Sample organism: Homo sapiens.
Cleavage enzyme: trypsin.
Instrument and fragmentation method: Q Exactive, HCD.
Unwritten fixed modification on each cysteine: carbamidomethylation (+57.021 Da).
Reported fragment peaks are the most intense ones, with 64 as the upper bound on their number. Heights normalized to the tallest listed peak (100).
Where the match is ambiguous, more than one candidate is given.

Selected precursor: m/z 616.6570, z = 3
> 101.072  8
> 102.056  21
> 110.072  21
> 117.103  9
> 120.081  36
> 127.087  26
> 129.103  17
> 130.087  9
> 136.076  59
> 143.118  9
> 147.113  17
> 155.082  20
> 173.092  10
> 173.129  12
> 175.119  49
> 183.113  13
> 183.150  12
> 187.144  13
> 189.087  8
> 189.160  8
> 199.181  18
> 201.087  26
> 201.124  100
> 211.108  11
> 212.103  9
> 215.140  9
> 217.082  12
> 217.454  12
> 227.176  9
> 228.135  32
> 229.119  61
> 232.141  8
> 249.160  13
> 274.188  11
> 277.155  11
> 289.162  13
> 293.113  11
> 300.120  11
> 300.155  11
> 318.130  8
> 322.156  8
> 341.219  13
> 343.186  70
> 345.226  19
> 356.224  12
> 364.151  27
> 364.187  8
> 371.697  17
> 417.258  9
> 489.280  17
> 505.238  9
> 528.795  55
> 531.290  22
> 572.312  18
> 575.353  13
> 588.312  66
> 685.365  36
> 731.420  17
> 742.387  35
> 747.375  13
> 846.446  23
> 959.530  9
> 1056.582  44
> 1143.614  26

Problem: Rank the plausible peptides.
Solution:
- VEAEYLSPLDK[GG]SQVR (99%)

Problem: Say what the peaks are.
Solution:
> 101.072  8 imm Q
> 102.056  21 imm E
> 110.072  21 ?
> 117.103  9 ?
> 120.081  36 ?
> 127.087  26 ?
> 129.103  17 ?
> 130.087  9 ?
> 136.076  59 imm Y
> 143.118  9 ?
> 147.113  17 ?
> 155.082  20 ?
> 173.092  10 ?
> 173.129  12 ?
> 175.119  49 y1
> 183.113  13 ?
> 183.150  12 ?
> 187.144  13 ?
> 189.087  8 ?
> 189.160  8 ?
> 199.181  18 ?
> 201.087  26 ?
> 201.124  100 a2
> 211.108  11 b2-H2O
> 212.103  9 ?
> 215.140  9 ?
> 217.082  12 ?
> 217.454  12 ?
> 227.176  9 ?
> 228.135  32 ?
> 229.119  61 b2
> 232.141  8 ?
> 249.160  13 ?
> 274.188  11 y2
> 277.155  11 ?
> 289.162  13 ?
> 293.113  11 ?
> 300.120  11 ?
> 300.155  11 b3
> 318.130  8 ?
> 322.156  8 ?
> 341.219  13 ?
> 343.186  70 ?
> 345.226  19 ?
> 356.224  12 ?
> 364.151  27 AEY internal
> 364.187  8 YLS internal
> 371.697  17 ?
> 417.258  9 ?
> 489.280  17 y4
> 505.238  9 ?
> 528.795  55 y8++
> 531.290  22 ?
> 572.312  18 y9++
> 575.353  13 ?
> 588.312  66 ?
> 685.365  36 ?
> 731.420  17 y5
> 742.387  35 ?
> 747.375  13 ?
> 846.446  23 y6
> 959.530  9 y7
> 1056.582  44 y8
> 1143.614  26 y9

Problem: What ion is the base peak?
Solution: The annotation at m/z 201.124 is a2, which stands for the first 2 residues (VE), charge 1+, minus CO.

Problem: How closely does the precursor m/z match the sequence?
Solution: Referenced to the computed m/z of 616.6548, the error is +3.6 ppm.